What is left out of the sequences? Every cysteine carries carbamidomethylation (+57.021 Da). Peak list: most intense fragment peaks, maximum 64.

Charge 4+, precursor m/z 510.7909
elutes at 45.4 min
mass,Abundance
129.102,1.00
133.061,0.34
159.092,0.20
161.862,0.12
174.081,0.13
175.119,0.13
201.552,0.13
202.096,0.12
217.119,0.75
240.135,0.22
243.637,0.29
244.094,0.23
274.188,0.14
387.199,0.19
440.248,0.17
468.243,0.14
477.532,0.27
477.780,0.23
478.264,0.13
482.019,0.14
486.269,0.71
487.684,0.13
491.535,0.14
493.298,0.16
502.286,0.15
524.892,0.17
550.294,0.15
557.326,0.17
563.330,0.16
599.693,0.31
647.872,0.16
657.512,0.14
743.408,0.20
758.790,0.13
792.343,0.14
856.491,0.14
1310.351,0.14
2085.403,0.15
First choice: DQKLDKTNIKIEKPDRV, probability 90%
Modifications: none; Calculated mass: 2039.1375 Da; Bonds covered: 5 of 16; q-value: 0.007; Precursor neutral mass: 2039.134 Da
Peak assignments:
| m/z | ion |
|---|---|
| 274.188 | y2 +RV |
| 486.269 | y4 +PD |
| 243.637 | y4++ |
| 743.408 | y6 +EK |
| 856.491 | y7 +I |
| 599.693 | y15+++ |
| 244.094 | b2 +DQ |
| 468.243 | b4-NH3 |

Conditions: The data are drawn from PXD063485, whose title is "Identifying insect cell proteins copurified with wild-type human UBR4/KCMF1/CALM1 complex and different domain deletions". organism=Trichoplusia ni. Conditions of this sample: strain: High Five cells; material: purified recombinant human UBR4/KCMF1/CALM1 complex with copurified insect proteins; extract: HisTrap affinity and size-exclusion purification. The enzyme used for digestion was Asp-N. Setup: Orbitrap Exploris 480, HCD.